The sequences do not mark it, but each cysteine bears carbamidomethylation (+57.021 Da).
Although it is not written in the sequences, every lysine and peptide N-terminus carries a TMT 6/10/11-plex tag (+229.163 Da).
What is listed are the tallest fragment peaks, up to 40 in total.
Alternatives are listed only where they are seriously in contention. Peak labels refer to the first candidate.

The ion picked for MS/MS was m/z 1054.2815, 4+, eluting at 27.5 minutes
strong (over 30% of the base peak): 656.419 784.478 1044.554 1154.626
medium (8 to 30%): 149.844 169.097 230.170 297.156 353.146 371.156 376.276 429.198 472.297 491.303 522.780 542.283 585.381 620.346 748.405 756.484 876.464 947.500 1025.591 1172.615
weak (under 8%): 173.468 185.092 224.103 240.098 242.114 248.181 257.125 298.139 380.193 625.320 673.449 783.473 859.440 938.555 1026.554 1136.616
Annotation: 376.276 (y1 +K) | 491.303 (y2 +D) | 620.346 (y3 +E) | 748.405 (y4 +Q) | 876.464 (y5 +Q) | 947.500 (y6 +A) | 1044.554 (y7 +P) | 522.780 (y7++) | 1172.615 (y8 +Q) | 472.297 (b2 +LE) | 585.381 (b3 +L) | 656.419 (b4 +A) | 784.478 (b5 +Q) | 938.555 (b7 +PG) | 1025.591 (b8 +S) | 1154.626 (b9 +E) | 859.440 (y5-NH3) | 1136.616 (b9-H2O) | 756.484 (a5) | 169.097 (int. PA) | 224.103 (int. PGS-H2O) | 242.114 (int. PGS) | 257.125 (int. QQ) | 297.156 (int. AQP) | 298.139 (int. EPA) | 371.156 (int. PGSE) | 429.198 (int. Q(deam)TTP) | 542.283 (int. PTTEI) | 230.170 (cleaved tag)
Candidates:
1. LELAQPGSEPAQ(deam)TTPTTEITTTQSAEQQPAQQEDK as its M+1 isotope, tentative
2. LELAQPGSEPAQTTPTTEITTTQ(deam)SAEQQPAQQEDK as its M+1 isotope, tentative
Source protein: Uncharacterized protein (CTHT_0021640, G0S3L0)
Residues: 12-46
Organism: Chaetomium thermophilum
Neutral mass: 4213.097 Da (M+1 peak)

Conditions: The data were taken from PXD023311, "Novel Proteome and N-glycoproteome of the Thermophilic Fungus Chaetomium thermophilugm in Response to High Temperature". The sample was sourced from Thermochaetoides thermophila. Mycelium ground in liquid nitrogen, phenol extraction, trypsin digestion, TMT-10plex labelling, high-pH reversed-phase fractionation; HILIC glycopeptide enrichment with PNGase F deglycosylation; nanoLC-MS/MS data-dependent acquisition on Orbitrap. The sample: strain: CGMCC 3.17990; material: mycelium; medium: CCM medium; time: 3 days growth; temperature: 30, 50 and 55 °C mixed in one TMT set; fraction: 2. Digestion: trypsin. Precursors were fragmented using HCD; instrument: Q Exactive Plus.